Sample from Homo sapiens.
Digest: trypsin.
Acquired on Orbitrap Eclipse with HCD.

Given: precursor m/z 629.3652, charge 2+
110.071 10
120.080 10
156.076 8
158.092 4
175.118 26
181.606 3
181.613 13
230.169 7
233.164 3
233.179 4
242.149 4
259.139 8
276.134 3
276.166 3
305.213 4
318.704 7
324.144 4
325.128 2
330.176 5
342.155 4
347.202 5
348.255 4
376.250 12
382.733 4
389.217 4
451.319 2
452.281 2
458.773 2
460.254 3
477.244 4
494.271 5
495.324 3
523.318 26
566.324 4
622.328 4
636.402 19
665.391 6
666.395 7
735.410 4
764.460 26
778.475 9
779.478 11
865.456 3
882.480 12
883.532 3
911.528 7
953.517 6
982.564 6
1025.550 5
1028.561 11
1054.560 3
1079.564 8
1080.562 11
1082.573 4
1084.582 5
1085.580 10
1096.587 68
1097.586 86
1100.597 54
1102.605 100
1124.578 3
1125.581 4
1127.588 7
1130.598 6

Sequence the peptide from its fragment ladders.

Precursor neutral mass is 1256.716 Da (m/z 629.3652, charge state 2+).

y ions read from the C-terminal end; the starting point is water plus a proton (19.018):
y1 175.118: +156.100 = R
y2 276.166: +101.048 = T
y3 347.202: +71.036 = A
y4 494.271: +147.069 = F
y5 622.328: +128.057 = Q
y6 735.410: +113.082 = L/I
y7 882.480: +147.070 = F
Difference between MH+ and the last y ion: 375.24 = A with the terminal +304.21

b series from the N-terminal end, starting value H+ (1.007):
b1 376.250: +375.243 = A with the terminal +304.21
b2 523.318: +147.068 = F
b3 636.402: +113.084 = L/I
b4 764.460: +128.058 = Q
b5 911.528: +147.068 = F
b6 982.564: +71.036 = A
Beyond the last b ion, up to the whole peptide (MH+, less water): 257.15 = a gap that fits R + T (order open)

Peptide: (+304.21)-AFIQFATR | calculated mass: 1256.720 Da. The masses do not tell L from I, so that choice is not read from the ladders.

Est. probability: 0.99
Assigned peaks: imm F (120.080) | y(1)-NH3 (158.092) | y(1) (175.118) | y(2)-NH3 (259.139) | y(2) (276.166) | intact tag (305.213) | y(3)-NH3 (330.176) | y(3) (347.202) | a(1) (348.255) | b(1) (376.250) | internal FIQ (389.217) | internal IQFA (460.254) | y(4)-NH3 (477.244) | y(4) (494.271) | a(2) (495.324) | b(2) (523.318) | y(5) (622.328) | b(3) (636.402) | y(6) (735.410) | b(4) (764.460) | y(7)-NH3 (865.456) | y(7) (882.480) | a(5) (883.532) | b(5) (911.528) | b(6) (982.564)